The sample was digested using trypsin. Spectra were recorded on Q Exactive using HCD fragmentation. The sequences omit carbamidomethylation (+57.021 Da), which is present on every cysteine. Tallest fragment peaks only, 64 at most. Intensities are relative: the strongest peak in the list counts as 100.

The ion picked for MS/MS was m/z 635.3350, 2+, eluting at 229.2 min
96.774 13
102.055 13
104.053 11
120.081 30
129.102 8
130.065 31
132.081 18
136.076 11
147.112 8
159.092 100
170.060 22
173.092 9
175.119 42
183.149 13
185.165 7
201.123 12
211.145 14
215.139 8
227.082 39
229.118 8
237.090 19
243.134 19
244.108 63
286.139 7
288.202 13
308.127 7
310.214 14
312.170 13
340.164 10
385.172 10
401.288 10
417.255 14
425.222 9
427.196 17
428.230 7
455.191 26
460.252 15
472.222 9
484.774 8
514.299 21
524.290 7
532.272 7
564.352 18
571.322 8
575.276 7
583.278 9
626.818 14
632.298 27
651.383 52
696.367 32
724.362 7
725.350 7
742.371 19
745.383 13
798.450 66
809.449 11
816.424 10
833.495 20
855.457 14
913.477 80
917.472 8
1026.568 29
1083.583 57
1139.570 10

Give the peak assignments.
| m/z | ion |
|---|---|
| 175.119 | y1 |
| 288.202 | y2 |
| 401.288 | y3 |
| 564.352 | y4 |
| 651.383 | y5 |
| 798.450 | y6 |
| 913.477 | y7 |
| 1026.568 | y8 |
| 1083.583 | y9 |
| 244.108 | b2 |
| 472.222 | b4 |
| 626.818 | precursor-NH3(2+) |
| 201.123 | internal-ID-CO |
| 229.118 | internal-ID |
| 286.139 | internal-GID |
| 120.081 | F immonium |
| 136.076 | Y immonium |
| 159.092 | W immonium |

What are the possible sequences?
1) WGIDFSYLLR - confident, 99%

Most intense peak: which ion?
m/z 159.092 is W immonium: the immonium ion of tryptophan.

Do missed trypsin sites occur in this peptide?
Zero missed sites.

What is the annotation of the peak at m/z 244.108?
Ion: b2. m/z: 244.108. Corresponds to the first 2 residues (WG), charge 1+.